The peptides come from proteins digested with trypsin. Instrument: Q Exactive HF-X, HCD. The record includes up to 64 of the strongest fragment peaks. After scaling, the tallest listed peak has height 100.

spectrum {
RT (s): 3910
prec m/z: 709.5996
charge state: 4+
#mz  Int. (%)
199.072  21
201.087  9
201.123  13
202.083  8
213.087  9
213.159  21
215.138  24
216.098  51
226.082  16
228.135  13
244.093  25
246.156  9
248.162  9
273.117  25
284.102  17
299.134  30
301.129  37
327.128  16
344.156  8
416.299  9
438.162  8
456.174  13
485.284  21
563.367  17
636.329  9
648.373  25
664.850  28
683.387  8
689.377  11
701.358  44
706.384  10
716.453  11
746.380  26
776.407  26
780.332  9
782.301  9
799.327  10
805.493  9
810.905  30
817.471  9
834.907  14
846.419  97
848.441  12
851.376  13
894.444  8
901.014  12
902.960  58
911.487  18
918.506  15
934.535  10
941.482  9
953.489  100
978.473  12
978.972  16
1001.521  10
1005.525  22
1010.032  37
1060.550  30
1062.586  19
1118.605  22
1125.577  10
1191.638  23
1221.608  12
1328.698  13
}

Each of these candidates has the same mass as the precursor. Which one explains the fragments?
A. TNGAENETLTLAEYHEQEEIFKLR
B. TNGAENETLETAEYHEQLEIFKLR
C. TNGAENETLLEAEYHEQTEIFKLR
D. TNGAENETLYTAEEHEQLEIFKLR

Answer: A
b and y ions matched to peaks: 18 for A, 9 for B, 9 for C and 9 for D.

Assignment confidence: near certain
Ion assignments: 953.489 is y15++ | 846.419 is y13++ | 902.960 is y14++ | 216.098 is b2 | 1010.032 is y16++ | 301.129 is internal-YH | 1060.550 is y17++ | 810.905 is y12++ | 664.850 is y10++ | 746.380 is y11++ | 273.117 is b3 | 244.093 is internal-EN | 215.138 is internal-TL | 1191.638 is y9 | 199.072 is b2-NH3 | 1062.586 is y8 | 563.367 is y4 | 226.082 is internal-EN-H2O | 327.128 is b4-NH3 | 1328.698 is y10 | 456.174 is b5-NH3 | 1001.521 is y16-NH3++ | 934.535 is y7 | 799.327 is b8-H2O | 416.299 is y3 | 201.087 is internal-AE | 805.493 is y6 | 894.444 is y14-NH3++ | 344.156 is b4